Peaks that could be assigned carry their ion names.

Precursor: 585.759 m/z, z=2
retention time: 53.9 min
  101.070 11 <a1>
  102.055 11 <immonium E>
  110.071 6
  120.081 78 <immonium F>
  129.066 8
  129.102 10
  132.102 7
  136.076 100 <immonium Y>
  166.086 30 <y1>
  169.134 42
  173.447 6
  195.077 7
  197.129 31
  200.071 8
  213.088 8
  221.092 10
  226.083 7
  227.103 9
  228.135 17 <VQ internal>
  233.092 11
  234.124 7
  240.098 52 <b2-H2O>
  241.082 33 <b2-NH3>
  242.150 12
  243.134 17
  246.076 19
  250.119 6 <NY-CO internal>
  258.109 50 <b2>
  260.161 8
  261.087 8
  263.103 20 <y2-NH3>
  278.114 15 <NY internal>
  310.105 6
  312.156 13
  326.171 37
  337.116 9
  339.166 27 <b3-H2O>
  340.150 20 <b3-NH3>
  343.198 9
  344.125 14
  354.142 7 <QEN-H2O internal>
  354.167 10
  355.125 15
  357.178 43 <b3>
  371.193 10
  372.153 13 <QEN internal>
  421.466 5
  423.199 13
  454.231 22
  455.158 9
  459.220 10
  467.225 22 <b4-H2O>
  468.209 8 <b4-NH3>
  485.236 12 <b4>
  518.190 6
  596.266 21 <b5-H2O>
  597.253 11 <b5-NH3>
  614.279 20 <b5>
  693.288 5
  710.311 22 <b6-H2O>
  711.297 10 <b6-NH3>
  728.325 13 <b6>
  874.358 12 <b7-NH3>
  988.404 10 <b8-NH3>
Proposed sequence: QEVQENYNF (99%)
PTMs: none
Elemental formula: C51H71N13O19
Theoretical neutral mass: 1169.4989 Da
Cleavages seen: 6 of 8
Source protein: FACT complex subunit SPT16 (SUPT16H, Q9Y5B9)
Taxon: Homo sapiens

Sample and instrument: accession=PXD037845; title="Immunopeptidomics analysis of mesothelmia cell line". Sample organism: Homo sapiens. Prep note: protease digestion skipped. MS used: Orbitrap Fusion.